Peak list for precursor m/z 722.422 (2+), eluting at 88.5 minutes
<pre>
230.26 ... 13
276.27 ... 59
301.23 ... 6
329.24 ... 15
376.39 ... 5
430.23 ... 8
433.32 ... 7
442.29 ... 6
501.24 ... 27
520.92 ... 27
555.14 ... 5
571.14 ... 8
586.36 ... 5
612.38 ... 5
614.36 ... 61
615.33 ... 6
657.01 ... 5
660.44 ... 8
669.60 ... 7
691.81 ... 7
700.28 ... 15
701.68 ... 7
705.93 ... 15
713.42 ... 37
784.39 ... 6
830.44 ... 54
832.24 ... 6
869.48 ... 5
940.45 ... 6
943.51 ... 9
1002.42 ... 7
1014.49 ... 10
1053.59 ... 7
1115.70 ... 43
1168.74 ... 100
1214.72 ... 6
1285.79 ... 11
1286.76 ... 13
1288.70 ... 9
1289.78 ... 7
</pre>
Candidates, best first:
#1 [TMT6plex]-VTALPGTAIDTR (tentative, 50%)
#2 [TMT6plex]-VTALPGTALDTR (tentative, 50%)
These differ only by I and L, which have the same mass.
Annotated peaks for the first candidate: y2 276.27, y8 830.44, y9 943.51, y10 1014.49, y11 1115.70, b1 329.24, b2 430.23, b3 501.24, b4 614.36, b7 869.48, b8 940.45, b9 1053.59, b10 1168.74, a1 301.23, a4 586.36, precursor-H2O^2 713.42, b4 M+1 615.33

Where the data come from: Taxonomy: Paratrimastix pyriformis. Conditions of this sample: material: cells; tmt channels: differential centrifugation subcellular fractions (LOPIT). Proteins were proteolysed with trypsin. Recorded with CID fragmentation (instrument: Orbitrap Fusion). Fragment m/z values are accurate only to about 0.5.